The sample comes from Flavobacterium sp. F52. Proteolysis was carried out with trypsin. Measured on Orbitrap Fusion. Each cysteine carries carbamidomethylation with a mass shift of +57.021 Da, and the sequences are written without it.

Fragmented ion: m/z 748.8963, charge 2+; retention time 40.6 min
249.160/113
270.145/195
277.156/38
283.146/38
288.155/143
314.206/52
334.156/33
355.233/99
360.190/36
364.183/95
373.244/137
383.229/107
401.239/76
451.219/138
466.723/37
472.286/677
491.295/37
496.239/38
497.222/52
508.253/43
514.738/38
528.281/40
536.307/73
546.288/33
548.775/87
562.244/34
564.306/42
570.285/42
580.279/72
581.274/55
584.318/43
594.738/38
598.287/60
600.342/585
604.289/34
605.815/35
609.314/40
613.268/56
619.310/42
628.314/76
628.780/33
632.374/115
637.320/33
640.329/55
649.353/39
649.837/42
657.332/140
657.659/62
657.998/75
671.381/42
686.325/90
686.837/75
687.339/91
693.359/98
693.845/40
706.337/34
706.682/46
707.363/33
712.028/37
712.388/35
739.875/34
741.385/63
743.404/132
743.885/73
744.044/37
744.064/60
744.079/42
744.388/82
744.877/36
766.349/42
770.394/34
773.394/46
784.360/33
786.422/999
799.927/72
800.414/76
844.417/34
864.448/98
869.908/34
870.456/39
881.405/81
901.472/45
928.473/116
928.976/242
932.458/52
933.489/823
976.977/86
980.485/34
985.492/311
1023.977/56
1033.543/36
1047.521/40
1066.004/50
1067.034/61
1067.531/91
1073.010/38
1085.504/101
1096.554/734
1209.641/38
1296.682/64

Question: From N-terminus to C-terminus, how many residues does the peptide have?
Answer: 12 residues long.

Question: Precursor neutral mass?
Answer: The m/z less the proton mass (1.00728), all multiplied by 2, is 1495.778 Da.

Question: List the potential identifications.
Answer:
* ISSIYFWQPTVR - 99%

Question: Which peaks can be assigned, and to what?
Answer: {"249.160": "int. IY-CO", "270.145": "b3-H2O", "277.156": "int. IY", "288.155": "b3", "334.156": "int. FW", "364.183": "int. SIY", "373.244": "a4", "383.229": "b4-H2O", "401.239": "b4", "451.219": "int. SSIY", "472.286": "y4", "536.307": "a5", "546.288": "b5-H2O", "548.775": "y8++", "564.306": "b5", "600.342": "y5", "640.329": "y10-NH3++", "693.359": "b6-H2O", "786.422": "y6", "933.489": "y7", "1096.554": "y8", "1209.641": "y9", "1296.682": "y10"}

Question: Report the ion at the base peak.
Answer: m/z 786.422, ion y6, the last 6 residues (WQPTVR), charge 1+.